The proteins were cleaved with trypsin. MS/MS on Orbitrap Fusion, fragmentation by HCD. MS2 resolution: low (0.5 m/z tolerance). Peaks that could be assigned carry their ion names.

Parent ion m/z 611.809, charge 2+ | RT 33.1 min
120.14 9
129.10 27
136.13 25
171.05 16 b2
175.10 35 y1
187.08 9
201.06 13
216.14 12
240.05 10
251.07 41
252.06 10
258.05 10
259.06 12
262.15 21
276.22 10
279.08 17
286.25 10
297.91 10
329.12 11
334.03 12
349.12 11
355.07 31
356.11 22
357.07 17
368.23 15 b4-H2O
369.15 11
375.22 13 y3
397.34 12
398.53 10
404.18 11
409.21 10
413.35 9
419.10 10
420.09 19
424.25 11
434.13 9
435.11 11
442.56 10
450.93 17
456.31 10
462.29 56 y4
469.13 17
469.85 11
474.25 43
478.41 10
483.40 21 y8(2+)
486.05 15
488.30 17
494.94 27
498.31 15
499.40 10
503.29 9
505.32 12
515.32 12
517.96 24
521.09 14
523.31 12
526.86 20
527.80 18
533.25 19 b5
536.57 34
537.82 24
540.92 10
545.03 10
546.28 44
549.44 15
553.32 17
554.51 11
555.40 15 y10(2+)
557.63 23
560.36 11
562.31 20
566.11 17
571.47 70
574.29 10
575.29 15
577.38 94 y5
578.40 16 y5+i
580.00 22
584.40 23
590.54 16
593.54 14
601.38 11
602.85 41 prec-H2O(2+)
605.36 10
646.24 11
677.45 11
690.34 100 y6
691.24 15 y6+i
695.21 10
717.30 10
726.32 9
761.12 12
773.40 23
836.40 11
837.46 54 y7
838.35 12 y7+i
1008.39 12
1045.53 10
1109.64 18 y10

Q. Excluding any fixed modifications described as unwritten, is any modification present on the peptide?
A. Yes, the peptide has oxidation on M5.

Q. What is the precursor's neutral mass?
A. M = (m/z − 1.00728) × 2 = 1221.603 Da.

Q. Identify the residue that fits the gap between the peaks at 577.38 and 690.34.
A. Gap of 112.96 observed, consistent with residue mass 113.08 for leucine or isoleucine (L/I).

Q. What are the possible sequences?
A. IGSQM(ox)IDSSIR
Reliability: 0.99

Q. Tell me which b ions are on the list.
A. b2 and b5.

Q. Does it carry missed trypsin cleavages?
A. No site was missed.

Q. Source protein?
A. ATP synthase subunit delta (atpH, A0A7Y7QVW6, Sphingomonas sanguinis), residues 167 to 177.

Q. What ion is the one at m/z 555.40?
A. The ion y10(2+) accounts for m/z 555.40: the last 10 residues (GSQMIDSSIR), charge 2+.